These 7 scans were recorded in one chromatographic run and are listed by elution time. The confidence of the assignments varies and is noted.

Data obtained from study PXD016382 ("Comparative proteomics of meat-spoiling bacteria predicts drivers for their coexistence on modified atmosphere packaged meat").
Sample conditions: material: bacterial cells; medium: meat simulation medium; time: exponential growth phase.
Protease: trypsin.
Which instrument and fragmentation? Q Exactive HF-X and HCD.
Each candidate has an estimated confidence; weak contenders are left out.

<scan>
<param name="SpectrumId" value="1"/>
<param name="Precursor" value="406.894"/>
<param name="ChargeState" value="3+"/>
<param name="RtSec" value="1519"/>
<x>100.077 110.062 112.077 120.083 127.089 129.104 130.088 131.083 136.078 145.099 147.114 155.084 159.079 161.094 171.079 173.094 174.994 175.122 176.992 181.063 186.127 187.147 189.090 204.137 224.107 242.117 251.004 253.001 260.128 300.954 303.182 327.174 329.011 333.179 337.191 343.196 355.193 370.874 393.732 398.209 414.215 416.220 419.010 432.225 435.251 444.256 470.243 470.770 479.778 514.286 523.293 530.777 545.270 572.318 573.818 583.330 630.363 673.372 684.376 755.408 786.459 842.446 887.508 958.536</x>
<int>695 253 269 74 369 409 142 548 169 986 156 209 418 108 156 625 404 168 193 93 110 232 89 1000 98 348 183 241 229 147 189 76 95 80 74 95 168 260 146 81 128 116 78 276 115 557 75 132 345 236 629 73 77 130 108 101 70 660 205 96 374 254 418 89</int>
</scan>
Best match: ATSATLTRPDGK isolated at M+1
Conf.: 99%
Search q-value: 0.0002
Interpreted peaks: y1-H2O (129.104) | y1-NH3 (130.088) | internal-SA-CO (131.083) | a2 (145.099) | y1 (147.114) | b2-H2O (155.084) | internal-SA (159.079) | internal-TS-CO (161.094) | internal-TS-H2O (171.079) | b2 (173.094) | y2-H2O (186.127) | internal-TS (189.090) | y2 (204.137) | b3-H2O (242.117) | b3 (260.128) | y6++ (337.191) | y7++ (393.732) | y4-H2O (398.209) | y4 (416.220) | y8-H2O++ (435.251) | y8++ (444.256) | internal-TRPD (470.243) | y9-H2O++ (470.770) | y9++ (479.778) | y10-H2O++ (514.286) | y10++ (523.293) | y5 (572.318) | y11++ (573.818) | y6 (673.372) | y7 (786.459) | y8 (887.508) | y9 (958.536)

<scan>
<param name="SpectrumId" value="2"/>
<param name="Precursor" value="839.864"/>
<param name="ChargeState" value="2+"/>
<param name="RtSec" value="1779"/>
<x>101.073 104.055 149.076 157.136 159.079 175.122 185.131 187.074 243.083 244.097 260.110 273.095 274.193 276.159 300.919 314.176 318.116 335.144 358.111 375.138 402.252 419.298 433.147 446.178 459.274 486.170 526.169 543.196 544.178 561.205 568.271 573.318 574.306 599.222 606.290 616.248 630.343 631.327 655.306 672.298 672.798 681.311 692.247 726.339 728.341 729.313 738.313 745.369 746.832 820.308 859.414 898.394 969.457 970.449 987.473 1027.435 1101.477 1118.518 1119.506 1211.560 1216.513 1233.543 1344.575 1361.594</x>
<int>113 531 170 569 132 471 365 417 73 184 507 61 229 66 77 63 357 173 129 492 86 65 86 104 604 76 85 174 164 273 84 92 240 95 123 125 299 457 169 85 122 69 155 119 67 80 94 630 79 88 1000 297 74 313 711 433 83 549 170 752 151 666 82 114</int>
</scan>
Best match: GEMQDMQNNGN[Deamidated]GQVR
Conf.: 90%
Other contenders: GEMQDMQNN[Deamidated]GNGQVR, 10%
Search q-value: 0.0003
Interpreted peaks, assuming the first: Q immonium (101.073) | M immonium (104.055) | a2 (159.079) | y1 (175.122) | b2 (187.074) | internal-QD (244.097) | internal-MQ (260.110) | y2 (274.193) | b3 (318.116) | internal-MQD (375.138) | y3 (402.252) | b4 (446.178) | y4 (459.274) | b5-H2O (543.196) | b5-NH3 (544.178) | b5 (561.205) | y5 (574.306) | y6 (631.327) | y12-H2O++ (672.298) | y12-NH3++ (672.798) | y12++ (681.311) | b6 (692.247) | y7-NH3 (728.341) | y13-NH3++ (738.313) | y7 (745.369) | y13++ (746.832) | b7 (820.308) | y8 (859.414) | y9-NH3 (970.449) | y9 (987.473) | y10 (1118.518) | y11-NH3 (1216.513) | y11 (1233.543) | y12-NH3 (1344.575) | y12 (1361.594)

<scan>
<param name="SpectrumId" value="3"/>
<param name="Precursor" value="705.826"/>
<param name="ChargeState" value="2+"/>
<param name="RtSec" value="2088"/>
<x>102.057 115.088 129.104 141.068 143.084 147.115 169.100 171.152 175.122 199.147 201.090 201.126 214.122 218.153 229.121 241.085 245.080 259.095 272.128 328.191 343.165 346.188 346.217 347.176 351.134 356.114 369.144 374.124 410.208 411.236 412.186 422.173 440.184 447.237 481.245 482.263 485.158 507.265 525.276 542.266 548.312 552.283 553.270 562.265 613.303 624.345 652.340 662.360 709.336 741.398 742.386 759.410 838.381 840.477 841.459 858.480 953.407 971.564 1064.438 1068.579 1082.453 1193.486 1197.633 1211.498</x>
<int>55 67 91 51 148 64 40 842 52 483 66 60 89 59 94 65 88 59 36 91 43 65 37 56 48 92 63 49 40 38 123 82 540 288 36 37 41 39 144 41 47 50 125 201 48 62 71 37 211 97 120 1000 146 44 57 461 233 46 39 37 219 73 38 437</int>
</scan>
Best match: VVEEDEFDTGNR isolated at M+1
Conf.: 99%
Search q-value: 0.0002; Source protein: 3-dehydroquinate synthase (aroB, A0AAW8RAM8)
Interpreted peaks: E immonium (102.057) | a2 (171.152) | y1 (175.122) | b2 (199.147) | internal-VE-CO (201.126) | internal-VE (229.121) | internal-EE-H2O (241.085) | internal-ED (245.080) | internal-EE (259.095) | b3 (328.191) | y3 (346.188) | internal-EED-H2O (356.114) | internal-EED (374.124) | y4 (447.237) | y5 (562.265) | y6 (709.336) | y7 (838.381) | y8 (953.407) | y9 (1082.453) | y10-H2O (1193.486) | y10 (1211.498)

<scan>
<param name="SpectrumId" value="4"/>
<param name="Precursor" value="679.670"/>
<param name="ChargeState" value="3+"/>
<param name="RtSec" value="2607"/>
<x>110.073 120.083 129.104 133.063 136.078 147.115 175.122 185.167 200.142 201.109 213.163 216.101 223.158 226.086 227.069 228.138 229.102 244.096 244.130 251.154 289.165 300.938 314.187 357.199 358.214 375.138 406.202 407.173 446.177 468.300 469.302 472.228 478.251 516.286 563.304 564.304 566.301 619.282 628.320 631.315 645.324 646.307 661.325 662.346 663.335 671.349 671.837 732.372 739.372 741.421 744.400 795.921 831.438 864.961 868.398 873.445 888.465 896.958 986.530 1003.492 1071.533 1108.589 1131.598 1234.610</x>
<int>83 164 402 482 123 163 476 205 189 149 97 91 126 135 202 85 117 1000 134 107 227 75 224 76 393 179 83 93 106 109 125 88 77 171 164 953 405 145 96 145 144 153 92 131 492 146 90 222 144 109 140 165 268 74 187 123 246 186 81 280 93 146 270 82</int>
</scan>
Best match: DQMAIDKTM[Oxidation]IELDGTPNK isolated at M+1
Conf.: 99%
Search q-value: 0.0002
Interpreted peaks: y1-H2O (129.104) | y1 (147.115) | a2 (216.101) | b2-H2O (226.086) | b2-NH3 (227.069) | b2 (244.096) | y2-NH3 (244.130) | y3 (358.214) | b3 (375.138) | b4 (446.177) | y5 (516.286) | y6 (631.315) | y13++ (739.372) | y7 (744.400) | y14++ (795.921) | y15++ (831.438) | y16-CH4SO++ (864.961) | y8 (873.445) | y16++ (896.958) | y9 (986.530) | y11 (1234.610)

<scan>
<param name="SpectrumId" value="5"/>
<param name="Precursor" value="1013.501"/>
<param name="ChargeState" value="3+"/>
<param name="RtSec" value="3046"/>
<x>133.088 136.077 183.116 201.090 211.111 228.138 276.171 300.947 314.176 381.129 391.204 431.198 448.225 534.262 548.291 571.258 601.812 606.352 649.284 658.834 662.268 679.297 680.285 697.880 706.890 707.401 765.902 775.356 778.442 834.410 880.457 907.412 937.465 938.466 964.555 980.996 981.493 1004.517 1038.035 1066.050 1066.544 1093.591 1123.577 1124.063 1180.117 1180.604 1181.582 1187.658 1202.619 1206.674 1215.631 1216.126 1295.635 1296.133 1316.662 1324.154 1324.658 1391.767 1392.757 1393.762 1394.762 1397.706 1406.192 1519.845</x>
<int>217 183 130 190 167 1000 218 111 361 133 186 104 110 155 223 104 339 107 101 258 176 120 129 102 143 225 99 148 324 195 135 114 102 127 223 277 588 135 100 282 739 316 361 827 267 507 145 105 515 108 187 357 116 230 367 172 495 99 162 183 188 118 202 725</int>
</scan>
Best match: LNYGC[Carbamidomethyl]ALDGISN[Deamidated]TQTINPTGLGKDEETR
Conf.: 90%
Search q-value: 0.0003
Interpreted peaks: Y immonium (136.077) | b2-NH3 (211.111) | b2 (228.138) | y2 (276.171) | internal-YGC[Carbamidomethyl] (381.129) | b3 (391.204) | b4-NH3 (431.198) | b4 (448.225) | y4 (534.262) | y11++ (601.812) | y5 (649.284) | y12++ (658.834) | b6-NH3 (662.268) | b6 (679.297) | y14++ (765.902) | b7-NH3 (775.356) | y7 (834.410) | y16++ (880.457) | b8 (907.412) | y18++ (981.493) | y9 (1004.517) | y19++ (1038.035) | y20++ (1066.544) | y21++ (1124.063) | y22++ (1180.604) | y11 (1202.619) | y23++ (1216.126) | y24++ (1296.133) | y12 (1316.662) | y25++ (1324.658) | y26++ (1406.192)

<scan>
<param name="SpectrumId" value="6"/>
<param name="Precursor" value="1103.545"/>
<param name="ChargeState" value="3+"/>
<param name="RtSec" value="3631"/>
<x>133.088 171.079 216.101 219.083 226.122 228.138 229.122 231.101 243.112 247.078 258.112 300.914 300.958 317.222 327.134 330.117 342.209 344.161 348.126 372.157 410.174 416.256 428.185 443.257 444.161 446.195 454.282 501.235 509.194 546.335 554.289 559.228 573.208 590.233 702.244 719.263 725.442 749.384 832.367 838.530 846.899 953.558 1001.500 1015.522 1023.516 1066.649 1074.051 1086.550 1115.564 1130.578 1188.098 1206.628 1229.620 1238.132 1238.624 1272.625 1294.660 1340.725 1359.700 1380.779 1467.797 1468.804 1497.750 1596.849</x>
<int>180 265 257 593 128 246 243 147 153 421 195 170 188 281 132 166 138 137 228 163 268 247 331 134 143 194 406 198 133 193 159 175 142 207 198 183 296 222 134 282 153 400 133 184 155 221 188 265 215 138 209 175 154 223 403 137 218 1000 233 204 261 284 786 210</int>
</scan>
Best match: DMTNQEITDLTM[Oxidation]AMVESGEQIDLSAIHGIK isolated at M+2
Conf.: 45%
Other contenders: DMTNQEITDLTMAM[Oxidation]VESGEQIDLSAIHGIK isolated at M+2, 45%
Interpreted peaks, assuming the first: a2 (219.083) | b2 (247.078) | y3 (317.222) | b3-H2O (330.117) | internal-IDL (342.209) | internal-TNQ (344.161) | b3 (348.126) | internal-NQE (372.157) | internal-ITDL (443.257) | b4-H2O (444.161) | y4 (454.282) | b5-NH3 (573.208) | b5 (590.233) | b6-NH3 (702.244) | b6 (719.263) | y7 (725.442) | b7 (832.367) | y8 (838.530) | y9 (953.558) | y10 (1066.649) | y23-NH3++ (1229.620) | y23++ (1238.132) | y23++ iso1 (1238.624) | y24++ (1294.660) | y13 (1380.779) | y14 (1467.797) | y14 iso1 (1468.804) | y15 (1596.849)

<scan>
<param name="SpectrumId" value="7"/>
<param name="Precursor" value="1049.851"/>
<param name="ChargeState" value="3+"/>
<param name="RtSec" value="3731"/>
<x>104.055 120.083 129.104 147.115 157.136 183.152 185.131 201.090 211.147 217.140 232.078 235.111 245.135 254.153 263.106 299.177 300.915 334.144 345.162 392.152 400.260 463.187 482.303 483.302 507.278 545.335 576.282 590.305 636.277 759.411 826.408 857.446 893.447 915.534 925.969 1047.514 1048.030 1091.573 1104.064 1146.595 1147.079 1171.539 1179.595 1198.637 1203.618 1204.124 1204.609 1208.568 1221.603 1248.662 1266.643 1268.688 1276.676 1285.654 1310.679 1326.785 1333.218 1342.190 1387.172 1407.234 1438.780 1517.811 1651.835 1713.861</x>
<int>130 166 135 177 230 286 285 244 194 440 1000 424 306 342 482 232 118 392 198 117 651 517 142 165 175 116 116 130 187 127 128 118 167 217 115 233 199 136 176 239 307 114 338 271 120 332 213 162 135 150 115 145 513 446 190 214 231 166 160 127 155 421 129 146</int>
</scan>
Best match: DFAEIYSIIGWHPTEAYLYN[Deamidated]DKIEEK isolated at M+2
Conf.: 60%
Interpreted peaks: F immonium (120.083) | y1-H2O (129.104) | y1 (147.115) | a2 (235.111) | b2 (263.106) | b3 (334.144) | b4 (463.187) | y17++ (1047.514) | y21++ (1285.654) | y22++ (1342.190) | y14 (1713.861)